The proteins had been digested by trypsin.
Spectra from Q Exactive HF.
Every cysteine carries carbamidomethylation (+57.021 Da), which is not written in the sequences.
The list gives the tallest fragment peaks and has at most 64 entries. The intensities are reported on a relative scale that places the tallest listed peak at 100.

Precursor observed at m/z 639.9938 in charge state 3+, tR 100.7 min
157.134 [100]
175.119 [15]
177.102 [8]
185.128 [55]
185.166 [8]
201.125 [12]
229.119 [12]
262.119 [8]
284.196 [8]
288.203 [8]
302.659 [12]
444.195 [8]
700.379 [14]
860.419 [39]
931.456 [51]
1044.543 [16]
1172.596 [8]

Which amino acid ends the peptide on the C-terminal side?
Arginine (R)

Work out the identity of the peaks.
175.119 is y1 +R | 288.203 is y2 +I | 700.379 is y6 | 860.419 is y7 +C | 931.456 is y8 +A | 1044.543 is y9 +L | 1172.596 is y11 +GA | 185.128 is b2 +AL | 284.196 is b3 +V | 157.134 is a2 | 201.125 is int VE-CO | 229.119 is int VE | 262.119 is int GFG

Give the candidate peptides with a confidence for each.
ALVEEGFGALACGAFHIR, probability 99%

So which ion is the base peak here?
Peak m/z 157.134 -> a2: the first 2 residues (AL), charge 1+, minus CO.

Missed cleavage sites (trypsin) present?
No, none.

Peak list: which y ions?
y1, y2, y6, y7, y8, y9 and y11.